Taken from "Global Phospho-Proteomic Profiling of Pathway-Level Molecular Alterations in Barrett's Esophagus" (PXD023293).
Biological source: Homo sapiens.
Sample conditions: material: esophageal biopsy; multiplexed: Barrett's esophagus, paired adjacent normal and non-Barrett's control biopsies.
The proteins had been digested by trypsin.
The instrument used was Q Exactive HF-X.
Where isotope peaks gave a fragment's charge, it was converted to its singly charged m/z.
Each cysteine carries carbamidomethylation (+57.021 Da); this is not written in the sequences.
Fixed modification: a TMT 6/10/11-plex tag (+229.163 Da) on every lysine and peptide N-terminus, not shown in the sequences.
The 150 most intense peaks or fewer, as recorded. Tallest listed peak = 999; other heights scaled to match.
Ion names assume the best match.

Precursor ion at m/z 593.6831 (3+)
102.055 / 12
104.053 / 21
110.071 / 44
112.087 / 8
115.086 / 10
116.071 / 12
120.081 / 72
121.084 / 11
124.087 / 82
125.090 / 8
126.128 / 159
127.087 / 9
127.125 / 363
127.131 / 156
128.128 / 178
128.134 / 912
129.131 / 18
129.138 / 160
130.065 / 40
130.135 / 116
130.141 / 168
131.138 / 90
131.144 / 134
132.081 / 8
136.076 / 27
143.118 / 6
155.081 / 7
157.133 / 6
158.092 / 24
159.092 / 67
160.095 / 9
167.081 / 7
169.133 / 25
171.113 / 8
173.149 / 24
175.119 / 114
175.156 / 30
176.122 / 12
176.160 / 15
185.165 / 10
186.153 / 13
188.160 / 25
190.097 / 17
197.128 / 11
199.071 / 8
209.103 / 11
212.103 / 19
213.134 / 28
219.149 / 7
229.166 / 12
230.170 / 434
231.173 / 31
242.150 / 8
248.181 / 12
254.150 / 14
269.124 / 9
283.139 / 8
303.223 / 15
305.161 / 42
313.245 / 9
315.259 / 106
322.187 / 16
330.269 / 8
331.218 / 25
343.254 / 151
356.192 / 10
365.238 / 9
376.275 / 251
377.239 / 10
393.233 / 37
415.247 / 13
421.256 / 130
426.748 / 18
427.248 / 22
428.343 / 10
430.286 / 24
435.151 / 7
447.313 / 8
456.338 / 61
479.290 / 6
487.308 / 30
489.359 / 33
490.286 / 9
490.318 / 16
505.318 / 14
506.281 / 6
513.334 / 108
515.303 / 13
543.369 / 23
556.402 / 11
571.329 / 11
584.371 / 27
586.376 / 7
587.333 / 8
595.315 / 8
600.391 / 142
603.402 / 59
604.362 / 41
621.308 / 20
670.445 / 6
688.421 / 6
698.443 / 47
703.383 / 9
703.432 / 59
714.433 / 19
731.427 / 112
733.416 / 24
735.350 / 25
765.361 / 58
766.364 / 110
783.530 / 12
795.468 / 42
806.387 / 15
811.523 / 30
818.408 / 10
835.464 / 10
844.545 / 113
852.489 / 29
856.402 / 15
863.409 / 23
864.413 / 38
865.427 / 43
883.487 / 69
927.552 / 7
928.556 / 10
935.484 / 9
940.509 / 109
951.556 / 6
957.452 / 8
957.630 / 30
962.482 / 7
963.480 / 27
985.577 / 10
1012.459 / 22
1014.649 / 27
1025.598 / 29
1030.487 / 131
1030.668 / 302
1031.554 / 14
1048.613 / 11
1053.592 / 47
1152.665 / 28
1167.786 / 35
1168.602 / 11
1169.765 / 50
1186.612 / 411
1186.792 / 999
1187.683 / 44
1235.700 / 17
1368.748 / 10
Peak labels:
- 128.134: reporter
- 230.170: cleaved tag
- 127.125: reporter
- 376.275: y1
- 128.128: reporter
- 130.141: reporter
- 129.138: reporter
- 126.128: reporter
- 127.131: reporter
- 343.254: b1
- 600.391: b4
- 131.144: reporter
- 130.135: reporter
- 731.427: b5
- 513.334: y2
- 315.259: a1
- 131.138: reporter
- 703.432: a5
- 110.071: immonium H
- 795.468: y5
- 231.173: cleaved tag isotope
- 852.489: y6
- 584.371: y3
- 430.286: b2
- 543.369: b3
- 104.053: immonium M
- 426.748: y6++
- 129.131: reporter
- 1048.613: y8
- 835.464: y6-NH3
- 927.552: b7
- 951.556: y7
Ranked matches:
  ISLGMPVGPNAHK (firm)
Mods: only the fixed ones | Chemical formula: C74[13C]8H137N19[15N]2O20S | Theoretical neutral mass: 1778.0279 Da | Precursor error: -0.2 ppm | Explained intensity: 47% | Bond coverage: 11 of 12 | Species: Homo sapiens | Neutral mass: 1778.027 Da